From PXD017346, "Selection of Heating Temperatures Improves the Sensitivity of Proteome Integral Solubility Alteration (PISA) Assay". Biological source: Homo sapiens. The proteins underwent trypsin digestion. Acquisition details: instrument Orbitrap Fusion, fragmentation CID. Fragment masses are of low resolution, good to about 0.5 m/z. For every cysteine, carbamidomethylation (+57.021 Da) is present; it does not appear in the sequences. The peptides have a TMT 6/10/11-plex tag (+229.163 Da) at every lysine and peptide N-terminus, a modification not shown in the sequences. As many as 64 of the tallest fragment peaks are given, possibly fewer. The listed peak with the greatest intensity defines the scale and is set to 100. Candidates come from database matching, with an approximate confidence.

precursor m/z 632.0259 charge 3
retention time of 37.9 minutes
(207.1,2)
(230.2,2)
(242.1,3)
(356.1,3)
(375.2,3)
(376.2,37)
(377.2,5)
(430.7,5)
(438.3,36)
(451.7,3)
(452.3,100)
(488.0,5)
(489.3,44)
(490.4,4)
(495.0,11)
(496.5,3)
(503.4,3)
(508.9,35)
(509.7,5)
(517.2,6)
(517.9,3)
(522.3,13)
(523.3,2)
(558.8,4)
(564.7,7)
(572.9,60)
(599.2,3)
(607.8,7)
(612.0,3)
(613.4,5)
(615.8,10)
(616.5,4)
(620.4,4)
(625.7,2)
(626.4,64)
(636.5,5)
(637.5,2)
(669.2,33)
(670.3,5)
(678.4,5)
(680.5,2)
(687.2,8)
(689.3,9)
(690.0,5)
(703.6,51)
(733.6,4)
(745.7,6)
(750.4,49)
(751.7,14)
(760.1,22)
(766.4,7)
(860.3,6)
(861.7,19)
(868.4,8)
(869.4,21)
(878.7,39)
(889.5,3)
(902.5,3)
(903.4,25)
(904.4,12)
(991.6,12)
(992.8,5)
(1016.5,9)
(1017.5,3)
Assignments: 376.2 is y1 | 377.2 is y1 M+1 | 452.3 is b5^2 | 489.3 is y2 | 490.4 is y2 M+1 | 496.5 is y6^2 | 508.9 is b6^2 | 522.3 is b2 | 523.3 is b2 M+1 | 572.9 is b7^2 | 613.4 is y8^2 | 636.5 is y3 | 637.5 is y3 M+1 | 669.2 is b3 | 670.3 is b3 M+1 | 687.2 is y9^2 | 703.6 is b9^2 | 750.4 is y4 | 751.7 is y10^2 | 760.1 is b10^2 | 766.4 is b4 | 878.7 is y5 | 903.4 is b5 | 904.4 is b5 M+1 | 991.6 is y6 | 1016.5 is b6 | 1017.5 is b6 M+1
Candidates:
* YEFPHLQNFIK	99%
Modifications: only the fixed ones
Backbone bonds with an ion: 10 of 10
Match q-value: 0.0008
Organism: Homo sapiens